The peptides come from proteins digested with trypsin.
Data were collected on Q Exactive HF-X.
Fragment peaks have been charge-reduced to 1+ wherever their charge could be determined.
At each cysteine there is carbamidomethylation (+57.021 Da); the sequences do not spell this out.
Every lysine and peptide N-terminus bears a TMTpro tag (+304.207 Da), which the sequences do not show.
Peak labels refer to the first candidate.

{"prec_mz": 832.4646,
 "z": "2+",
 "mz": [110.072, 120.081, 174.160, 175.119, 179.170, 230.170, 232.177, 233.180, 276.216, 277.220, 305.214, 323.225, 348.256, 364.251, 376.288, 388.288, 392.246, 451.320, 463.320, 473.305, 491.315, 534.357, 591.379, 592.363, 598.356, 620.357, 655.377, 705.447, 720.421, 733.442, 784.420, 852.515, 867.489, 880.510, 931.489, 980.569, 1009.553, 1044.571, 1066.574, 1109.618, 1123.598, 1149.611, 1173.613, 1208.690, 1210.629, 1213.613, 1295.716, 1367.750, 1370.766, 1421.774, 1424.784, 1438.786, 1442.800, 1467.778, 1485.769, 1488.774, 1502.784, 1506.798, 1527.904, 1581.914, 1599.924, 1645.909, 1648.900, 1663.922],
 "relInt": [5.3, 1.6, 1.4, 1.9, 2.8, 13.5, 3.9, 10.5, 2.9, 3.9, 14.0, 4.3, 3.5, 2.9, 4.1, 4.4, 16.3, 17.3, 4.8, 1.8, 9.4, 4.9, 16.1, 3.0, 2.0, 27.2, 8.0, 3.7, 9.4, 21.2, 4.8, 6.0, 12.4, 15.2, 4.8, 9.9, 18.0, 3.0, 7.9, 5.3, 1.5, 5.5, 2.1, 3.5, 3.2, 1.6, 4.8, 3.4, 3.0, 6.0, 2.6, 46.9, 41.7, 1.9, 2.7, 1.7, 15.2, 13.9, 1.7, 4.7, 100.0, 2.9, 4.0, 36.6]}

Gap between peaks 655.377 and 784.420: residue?
Peak-to-peak difference 129.043; matches glutamate (E), residue mass 129.043.

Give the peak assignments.
* 120.081 = imm F
* 305.214 = cleaved tag
* 364.251 = a1
* 392.246 = b1
* 451.320 = y1
* 463.320 = a2
* 473.305 = b2-H2O
* 491.315 = b2
* 534.357 = y2-CH4SO
* 591.379 = y3-CH4SO
* 592.363 = a3
* 598.356 = y2
* 620.357 = b3
* 655.377 = y3
* 705.447 = a4
* 720.421 = y4-CH4SO
* 733.442 = b4
* 784.420 = y4
* 852.515 = a5
* 867.489 = y5-CH4SO
* 880.510 = b5
* 931.489 = y5
* 980.569 = y6-CH4SO
* 1009.553 = b6
* 1044.571 = y6
* 1066.574 = b7
* 1109.618 = y7-CH4SO
* 1149.611 = b8-CH4SO
* 1173.613 = y7
* 1208.690 = y8-CH4SO
* 1213.613 = b8
* 1663.922 = parent

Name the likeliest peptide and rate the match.
SVELFEGM[Oxidation]K
Certainty: almost certain, 99%

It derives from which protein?
Branched-chain-amino-acid aminotransferase (LOC103063619, A0A9F2WG05), residues 88 to 96.

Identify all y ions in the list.
y1, y2, y3, y4, y5, y6 and y7.

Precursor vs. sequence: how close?
The mass error is -0.1 ppm, as the calculated m/z is 832.4647.